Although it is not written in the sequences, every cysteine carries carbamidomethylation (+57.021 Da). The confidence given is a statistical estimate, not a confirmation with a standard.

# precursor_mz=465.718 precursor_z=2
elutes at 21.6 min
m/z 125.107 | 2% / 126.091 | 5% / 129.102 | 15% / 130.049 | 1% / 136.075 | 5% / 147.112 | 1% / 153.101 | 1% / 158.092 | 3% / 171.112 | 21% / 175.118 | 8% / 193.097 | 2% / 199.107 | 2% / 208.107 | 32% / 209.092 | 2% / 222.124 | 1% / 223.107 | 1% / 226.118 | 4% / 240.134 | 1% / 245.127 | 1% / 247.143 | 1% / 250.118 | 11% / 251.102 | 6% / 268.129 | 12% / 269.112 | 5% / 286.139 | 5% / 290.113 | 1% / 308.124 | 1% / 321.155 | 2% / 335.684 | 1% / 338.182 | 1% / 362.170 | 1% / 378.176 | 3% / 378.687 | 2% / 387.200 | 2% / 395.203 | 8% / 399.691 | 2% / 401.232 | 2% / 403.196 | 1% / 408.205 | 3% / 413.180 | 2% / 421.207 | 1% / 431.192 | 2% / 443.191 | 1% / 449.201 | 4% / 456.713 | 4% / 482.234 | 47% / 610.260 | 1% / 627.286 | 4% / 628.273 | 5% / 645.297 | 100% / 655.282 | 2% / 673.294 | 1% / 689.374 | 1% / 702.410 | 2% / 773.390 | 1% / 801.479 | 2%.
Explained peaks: 645.297 y5, 482.234 y4, 268.129 b2-H2O, 175.118 y1, 395.203 y3, 251.102 int(YS), 628.273 y5-NH3, 269.112 b2-NH3, 286.139 b2, 136.075 Y immonium, 627.286 y5-H2O, 456.713 precursor-H2O++, 449.201 b3, 158.092 y1-NH3, 378.176 y3-NH3, 387.200 y6++, 321.155 y2-NH3, 431.192 b3-H2O, 378.687 y6-NH3++, 130.049 a1, 290.113 int(YSG-H2O), 773.390 y6, 308.124 int(YSG), 338.182 y2, 421.207 a3, 223.107 int(YS-CO)
Interpretation: (ac)-DKYSGYR, probability 0.90
PTMs: acetylation on the N-terminus
Formula: C41H59N11O14
Theoretical neutral mass: 929.4243 Da
Intensity explained: 65%
Bonds covered: 6 of 6
Species: Flavobacterium johnsoniae
Observed mass: 929.421 Da
Order not shown by the fragments: none

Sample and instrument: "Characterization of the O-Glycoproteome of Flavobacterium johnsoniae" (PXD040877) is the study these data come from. Species of origin: Flavobacterium johnsoniae UW101. Conditions of this sample: strain: UW101; extract: SDS-PAGE gel bands, trypsin digest. Proteins were cut into peptides with trypsin. Instrument used: Orbitrap Fusion Lumos.